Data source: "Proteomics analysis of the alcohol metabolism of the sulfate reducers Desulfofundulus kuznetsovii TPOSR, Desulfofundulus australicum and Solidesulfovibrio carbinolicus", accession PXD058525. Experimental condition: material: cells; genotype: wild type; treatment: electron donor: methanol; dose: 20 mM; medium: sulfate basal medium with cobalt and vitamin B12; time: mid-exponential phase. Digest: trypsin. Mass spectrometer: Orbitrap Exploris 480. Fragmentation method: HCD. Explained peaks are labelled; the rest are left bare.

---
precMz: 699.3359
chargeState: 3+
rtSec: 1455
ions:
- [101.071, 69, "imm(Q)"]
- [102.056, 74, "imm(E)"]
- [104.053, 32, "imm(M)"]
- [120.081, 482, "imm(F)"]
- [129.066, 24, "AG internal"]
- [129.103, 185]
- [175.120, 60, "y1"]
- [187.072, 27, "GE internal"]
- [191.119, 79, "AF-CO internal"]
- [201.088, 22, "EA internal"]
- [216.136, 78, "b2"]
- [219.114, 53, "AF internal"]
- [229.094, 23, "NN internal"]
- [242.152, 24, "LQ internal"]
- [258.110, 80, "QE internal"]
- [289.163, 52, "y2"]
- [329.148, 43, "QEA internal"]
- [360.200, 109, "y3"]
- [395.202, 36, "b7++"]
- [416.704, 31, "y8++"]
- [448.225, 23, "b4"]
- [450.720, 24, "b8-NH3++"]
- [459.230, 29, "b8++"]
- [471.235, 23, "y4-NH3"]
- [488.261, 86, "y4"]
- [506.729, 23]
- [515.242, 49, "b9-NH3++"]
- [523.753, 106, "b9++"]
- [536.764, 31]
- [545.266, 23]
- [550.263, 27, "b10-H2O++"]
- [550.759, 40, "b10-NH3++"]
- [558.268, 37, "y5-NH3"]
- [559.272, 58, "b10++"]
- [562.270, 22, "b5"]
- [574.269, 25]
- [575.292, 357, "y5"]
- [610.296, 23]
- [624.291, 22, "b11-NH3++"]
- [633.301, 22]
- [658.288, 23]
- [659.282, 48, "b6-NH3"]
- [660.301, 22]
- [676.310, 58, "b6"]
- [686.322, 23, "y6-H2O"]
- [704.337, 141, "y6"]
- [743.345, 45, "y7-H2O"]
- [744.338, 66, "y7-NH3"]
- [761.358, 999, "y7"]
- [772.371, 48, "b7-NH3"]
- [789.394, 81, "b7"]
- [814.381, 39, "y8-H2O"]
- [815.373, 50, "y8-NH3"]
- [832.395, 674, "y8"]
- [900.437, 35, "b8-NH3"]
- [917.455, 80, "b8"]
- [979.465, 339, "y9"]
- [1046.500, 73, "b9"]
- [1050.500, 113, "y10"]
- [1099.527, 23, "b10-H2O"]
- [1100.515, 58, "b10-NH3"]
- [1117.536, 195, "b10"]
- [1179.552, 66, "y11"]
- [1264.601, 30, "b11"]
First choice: SKTMNNLQEAFAGESQANR (prob. 0.95)
PTMs: none
Chemical formula: C85H138N28O32S
Monoisotopic mass: 2094.9753 Da
Measured neutral mass: 2094.986 Da
Order taken from the database: S1-K2, T3-M4